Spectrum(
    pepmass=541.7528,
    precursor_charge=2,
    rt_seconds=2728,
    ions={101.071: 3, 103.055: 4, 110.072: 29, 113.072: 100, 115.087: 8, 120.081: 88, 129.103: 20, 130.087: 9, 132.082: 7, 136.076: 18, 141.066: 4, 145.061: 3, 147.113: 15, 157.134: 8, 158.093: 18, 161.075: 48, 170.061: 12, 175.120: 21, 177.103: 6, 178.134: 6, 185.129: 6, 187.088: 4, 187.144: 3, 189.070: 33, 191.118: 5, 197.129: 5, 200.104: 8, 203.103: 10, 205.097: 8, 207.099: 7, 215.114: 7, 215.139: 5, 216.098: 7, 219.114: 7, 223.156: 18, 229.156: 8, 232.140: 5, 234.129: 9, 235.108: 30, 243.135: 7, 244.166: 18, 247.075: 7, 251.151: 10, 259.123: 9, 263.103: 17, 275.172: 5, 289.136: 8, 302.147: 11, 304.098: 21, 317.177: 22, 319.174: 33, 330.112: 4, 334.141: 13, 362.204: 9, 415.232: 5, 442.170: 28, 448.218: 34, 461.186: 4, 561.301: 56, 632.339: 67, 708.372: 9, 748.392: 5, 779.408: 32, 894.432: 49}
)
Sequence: GMDFAIESGR
Probability correct: 99%
Mods: none
Chemical formula: C45H71N13O16S
Precursor mass error: +4.4 ppm
Share of listed intensity explained: 58%
Cleavages seen: 8 of 9
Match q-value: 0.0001
Protein match: Electron transfer flavoprotein-quinoneoxidoreductase ydiS (TPE_1241, S6A3N8)
Protein positions: 317-326
Precursor neutral mass: 1081.491 Da
Ion assignments:
imm(F) 120.081
int SG 145.061
int AI-28 157.134
y1-17 158.093
a2 161.075
y1 175.120
int AI 185.129
b2 189.070
int FA-28 191.118
y2-17 215.114
int IE-28 215.139
int FA 219.114
y2 232.140
int DF-28 235.108
int IE 243.135
int MD 247.075
int DF 263.103
y3-17 302.147
b3 304.098
y3 319.174
int DFA 334.141
y4 448.218
y5 561.301
y6 632.339
y7 779.408
y8 894.432

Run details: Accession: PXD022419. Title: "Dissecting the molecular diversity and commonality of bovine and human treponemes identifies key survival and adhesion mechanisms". Protease: trypsin. The measurements were made on Q Exactive.